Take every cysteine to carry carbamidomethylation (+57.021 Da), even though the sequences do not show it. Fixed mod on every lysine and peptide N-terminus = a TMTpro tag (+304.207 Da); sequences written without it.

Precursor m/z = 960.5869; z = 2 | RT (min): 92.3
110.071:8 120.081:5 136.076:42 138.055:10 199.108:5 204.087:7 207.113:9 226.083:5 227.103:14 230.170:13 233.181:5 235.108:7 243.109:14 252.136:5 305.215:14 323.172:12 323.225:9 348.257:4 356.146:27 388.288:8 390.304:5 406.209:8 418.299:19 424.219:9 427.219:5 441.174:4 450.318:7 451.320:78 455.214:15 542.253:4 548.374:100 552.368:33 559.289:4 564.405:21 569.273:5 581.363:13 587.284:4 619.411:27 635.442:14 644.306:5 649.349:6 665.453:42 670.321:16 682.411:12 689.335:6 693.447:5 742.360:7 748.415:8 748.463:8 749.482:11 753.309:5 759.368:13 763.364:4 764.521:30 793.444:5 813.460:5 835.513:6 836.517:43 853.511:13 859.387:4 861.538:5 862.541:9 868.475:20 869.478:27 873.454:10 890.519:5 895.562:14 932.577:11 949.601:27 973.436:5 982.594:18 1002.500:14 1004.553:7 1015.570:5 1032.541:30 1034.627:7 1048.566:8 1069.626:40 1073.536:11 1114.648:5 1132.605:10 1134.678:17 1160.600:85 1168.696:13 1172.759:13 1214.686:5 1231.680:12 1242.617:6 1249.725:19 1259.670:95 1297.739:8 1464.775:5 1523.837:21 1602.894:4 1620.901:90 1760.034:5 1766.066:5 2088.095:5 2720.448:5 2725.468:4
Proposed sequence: AEGSVPAVVIEIK 90%
Modified residues: only the fixed ones
Formula: C75[13C]14H152N16[15N]4O25
Explained intensity: 10%
Backbone bonds with an ion: 7 of 12
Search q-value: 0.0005
Protein: Proton-coupled zinc antiporter SLC30A1 (Slc30a1, Q62720)
Precursor neutral mass: 1919.159 Da
Order not shown by the fragments: A1-S4, P6-V8
Fragment ions: 305.215 = whole tag | 348.257 = a1 | 451.320 = y1 | 564.405 = y2 | 649.349 = b4 | 693.447 = y3 | 748.415 = b5 | 1015.570 = b8 | 1114.648 = b9 | 1172.759 = y8
Probable second peptide in the scan: LYTEGYQVPPGATYTAIEAPK [z=3] - 548.374 = y2 | 581.363 = b2 | 619.411 = y3 | 682.411 = b3 | 861.538 = y5 | 868.475 = b5 | 932.577 = y6 | 1297.739 = y9

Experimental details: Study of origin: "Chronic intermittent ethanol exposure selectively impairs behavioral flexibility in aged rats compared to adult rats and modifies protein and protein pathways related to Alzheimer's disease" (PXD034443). The analysed material came from Rattus norvegicus. Recorded for this sample: material: hippocampus; time: young adult (8 weeks old at start); tmt mix: ethanol gavage and water gavage rats; fraction: 3. Digestion enzyme: trypsin. Instrument used: Q Exactive HF.